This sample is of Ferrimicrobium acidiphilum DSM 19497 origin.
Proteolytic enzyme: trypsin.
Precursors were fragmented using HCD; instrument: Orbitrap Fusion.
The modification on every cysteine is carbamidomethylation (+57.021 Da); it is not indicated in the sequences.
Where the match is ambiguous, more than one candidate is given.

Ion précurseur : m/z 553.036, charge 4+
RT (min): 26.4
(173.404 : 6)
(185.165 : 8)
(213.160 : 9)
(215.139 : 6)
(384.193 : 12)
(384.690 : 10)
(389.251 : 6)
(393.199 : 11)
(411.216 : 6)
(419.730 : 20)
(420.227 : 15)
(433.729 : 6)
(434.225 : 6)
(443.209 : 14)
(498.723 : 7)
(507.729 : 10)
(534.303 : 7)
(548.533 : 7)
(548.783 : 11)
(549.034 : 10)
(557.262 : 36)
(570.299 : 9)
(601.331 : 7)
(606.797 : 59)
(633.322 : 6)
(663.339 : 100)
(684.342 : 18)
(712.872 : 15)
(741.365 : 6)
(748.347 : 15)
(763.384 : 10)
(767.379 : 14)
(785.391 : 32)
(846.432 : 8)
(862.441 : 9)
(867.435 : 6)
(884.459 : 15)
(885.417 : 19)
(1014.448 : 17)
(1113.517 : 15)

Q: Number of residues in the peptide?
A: A total of 19 residues.

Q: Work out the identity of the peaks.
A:
ion	m/z
y3 +TIR	389.251
y5 +ED	633.322
y6 +D	748.347
y7 2+ +H	443.209
y8 +E	1014.448
y8 2+	507.729
y9 +V	1113.517
y9 2+	557.262
y10 2+ +V	606.797
y11 2+ +I	663.339
y12 2+ +V	712.872
b5	570.299
b6 +N	684.342
b7 +T	785.391
b7 2+	393.199
b8 +V	884.459
y8-H2O 2+	498.723
b7-H2O	767.379
b7-H2O 2+	384.193
b7-NH3 2+	384.690
b8-NH3	867.435
b8-H2O 2+	433.729
prec-H2O 4+	548.533
prec-NH3 4+	548.783
internal VI-CO	185.165
internal VI	213.160
internal TI	215.139
prec-NH3 4+ iso1	549.034

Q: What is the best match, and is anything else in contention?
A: LRDQGNTVIVVEHDEDTIR - 0.99

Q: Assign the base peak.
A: The ion observed at m/z 663.339 is y11 2+. It represents the last 11 residues (IVVEHDEDTIR), charge 2+.

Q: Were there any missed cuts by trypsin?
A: Yes, 1; the enzyme did not cut after R2.

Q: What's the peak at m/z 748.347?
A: At m/z 748.347 the ion is y6, which denotes the last 6 residues (DEDTIR), charge 1+.

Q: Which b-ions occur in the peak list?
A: b5, b6, b7 and b8.